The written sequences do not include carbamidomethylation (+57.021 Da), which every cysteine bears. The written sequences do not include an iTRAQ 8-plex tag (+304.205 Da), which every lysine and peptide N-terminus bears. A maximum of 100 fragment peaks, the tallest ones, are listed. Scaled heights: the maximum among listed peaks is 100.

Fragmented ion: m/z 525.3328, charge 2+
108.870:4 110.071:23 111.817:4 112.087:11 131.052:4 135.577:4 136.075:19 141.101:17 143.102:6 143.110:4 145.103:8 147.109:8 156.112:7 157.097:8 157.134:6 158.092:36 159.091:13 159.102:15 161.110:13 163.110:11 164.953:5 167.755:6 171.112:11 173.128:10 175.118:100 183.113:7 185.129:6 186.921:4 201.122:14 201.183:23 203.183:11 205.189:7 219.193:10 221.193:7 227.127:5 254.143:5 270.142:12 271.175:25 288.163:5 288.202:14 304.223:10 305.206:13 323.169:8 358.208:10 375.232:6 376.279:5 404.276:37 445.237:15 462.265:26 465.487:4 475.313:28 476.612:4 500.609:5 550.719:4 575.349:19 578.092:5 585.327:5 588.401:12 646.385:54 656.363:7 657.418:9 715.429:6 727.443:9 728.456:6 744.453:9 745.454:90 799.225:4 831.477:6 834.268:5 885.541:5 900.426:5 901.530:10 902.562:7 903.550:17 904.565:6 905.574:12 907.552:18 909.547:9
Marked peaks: [(175.118, "y1"), (288.202, "y2"), (375.232, "y3"), (462.265, "y4"), (575.349, "y5"), (646.385, "y6"), (404.276, "b1"), (475.313, "b2"), (588.401, "b3"), (158.092, "y1-NH3"), (271.175, "y2-NH3"), (358.208, "y3-NH3"), (445.237, "y4-NH3"), (657.418, "b4-H2O"), (744.453, "b5-H2O"), (112.087, "immonium R-NH3"), (305.206, "tag ion")]
Potential peptides:
* VALSSLR [99%]
Chemical formula: C39[13C]7H84N13[15N]O13; Precursor mass error: -3.5 ppm; Backbone bonds with an ion: 6 of 6; Order taken from the database: none

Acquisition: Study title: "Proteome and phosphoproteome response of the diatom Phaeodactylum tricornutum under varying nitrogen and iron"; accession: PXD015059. Organism of origin: Phaeodactylum tricornutum. The diatom Phaeodactylum tricornutum was grown under varying iron levels over a diel cycle, or under short-term nitrogen changes with different nitrogen sources. The proteome and phosphoproteome were profiled with iTRAQ labelling to find phosphorylation changes tied to nutrient status. MS used: LTQ Orbitrap Velos.